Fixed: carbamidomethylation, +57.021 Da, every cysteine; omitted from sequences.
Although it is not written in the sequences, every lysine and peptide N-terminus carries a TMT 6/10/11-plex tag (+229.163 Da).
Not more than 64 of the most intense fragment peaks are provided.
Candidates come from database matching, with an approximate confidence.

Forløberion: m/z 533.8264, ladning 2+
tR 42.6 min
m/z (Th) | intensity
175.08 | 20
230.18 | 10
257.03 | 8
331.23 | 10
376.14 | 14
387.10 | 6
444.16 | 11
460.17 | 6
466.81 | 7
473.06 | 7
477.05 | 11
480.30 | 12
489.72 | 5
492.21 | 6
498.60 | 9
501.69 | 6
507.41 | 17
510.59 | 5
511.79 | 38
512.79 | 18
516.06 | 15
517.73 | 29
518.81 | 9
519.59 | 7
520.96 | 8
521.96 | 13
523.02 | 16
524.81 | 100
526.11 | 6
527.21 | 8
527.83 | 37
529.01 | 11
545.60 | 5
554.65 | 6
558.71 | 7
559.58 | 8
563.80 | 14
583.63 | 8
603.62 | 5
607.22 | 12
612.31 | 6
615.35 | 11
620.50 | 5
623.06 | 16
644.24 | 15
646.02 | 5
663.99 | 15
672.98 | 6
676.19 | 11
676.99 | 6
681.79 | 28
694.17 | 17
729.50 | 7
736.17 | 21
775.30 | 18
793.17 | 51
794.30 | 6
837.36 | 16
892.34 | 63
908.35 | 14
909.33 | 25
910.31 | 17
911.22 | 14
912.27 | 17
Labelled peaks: y1 = 175.08 | y4 = 460.17 | y5 = 623.06 | y6 = 736.17 | b1 = 331.23 | b2 = 444.16 | b3 = 607.22 | b4 = 694.17 | b5 = 793.17 | b6 = 892.34 | y2-NH3 = 257.03 | b4-H2O = 676.19 | b5-H2O = 775.30 | parent-H2O++ = 524.81 | b5 isotope = 794.30
Leading candidate: TLYSVVR 99%
PTMs: only the fixed ones; Mass error: -0.3 ppm; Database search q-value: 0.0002; From protein: Kinase suppressor of Ras 2 (Ksr2, Q3UVC0); Position in protein: 747-753

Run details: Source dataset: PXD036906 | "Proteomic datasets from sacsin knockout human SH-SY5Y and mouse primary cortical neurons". The sample comes from Mus musculus. Digestion enzyme: trypsin. Fragmentation: CID. MS2 resolution: low (0.5 m/z tolerance).